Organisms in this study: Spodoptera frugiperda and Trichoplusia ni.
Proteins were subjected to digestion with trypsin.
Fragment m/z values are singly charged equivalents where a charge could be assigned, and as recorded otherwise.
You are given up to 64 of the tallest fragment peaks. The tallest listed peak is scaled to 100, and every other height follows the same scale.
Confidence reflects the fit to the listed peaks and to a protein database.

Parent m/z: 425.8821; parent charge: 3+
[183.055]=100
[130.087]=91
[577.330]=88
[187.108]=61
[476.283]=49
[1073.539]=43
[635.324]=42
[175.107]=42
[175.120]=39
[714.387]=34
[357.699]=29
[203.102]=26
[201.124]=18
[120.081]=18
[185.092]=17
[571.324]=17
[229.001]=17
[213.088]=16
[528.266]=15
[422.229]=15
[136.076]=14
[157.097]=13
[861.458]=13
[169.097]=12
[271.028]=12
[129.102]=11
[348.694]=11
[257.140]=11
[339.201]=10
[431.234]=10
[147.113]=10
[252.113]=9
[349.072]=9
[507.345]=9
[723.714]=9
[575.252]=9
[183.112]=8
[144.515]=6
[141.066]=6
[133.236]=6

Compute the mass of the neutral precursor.
1274.624 Da, calculated as (m/z − 1.00728) × 3.

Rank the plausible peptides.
{"TTPDFHTSTIR": 0.99}

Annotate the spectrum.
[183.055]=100 n/a
[130.087]=91 n/a
[577.330]=88 y5
[187.108]=61 n/a
[476.283]=49 y4
[1073.539]=43 y9
[635.324]=42 n/a
[175.107]=42 a2
[175.120]=39 y1
[714.387]=34 y6
[357.699]=29 y6^2
[203.102]=26 b2
[201.124]=18 n/a
[120.081]=18 imm. F
[185.092]=17 b2-H2O
[571.324]=17 n/a
[229.001]=17 n/a
[213.088]=16 internal-PD
[528.266]=15 y9-H2O^2
[422.229]=15 y7-H2O^2
[136.076]=14 n/a
[157.097]=13 n/a
[861.458]=13 y7
[169.097]=12 n/a
[271.028]=12 n/a
[129.102]=11 n/a
[348.694]=11 y6-H2O^2
[257.140]=11 n/a
[339.201]=10 n/a
[431.234]=10 y7^2
[147.113]=10 n/a
[252.113]=9 n/a
[349.072]=9 n/a
[507.345]=9 n/a
[723.714]=9 n/a
[575.252]=9 n/a
[183.112]=8 n/a
[144.515]=6 n/a
[141.066]=6 n/a
[133.236]=6 n/a

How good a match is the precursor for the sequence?
theoretical_mz=425.8824; error=-0.8 ppm.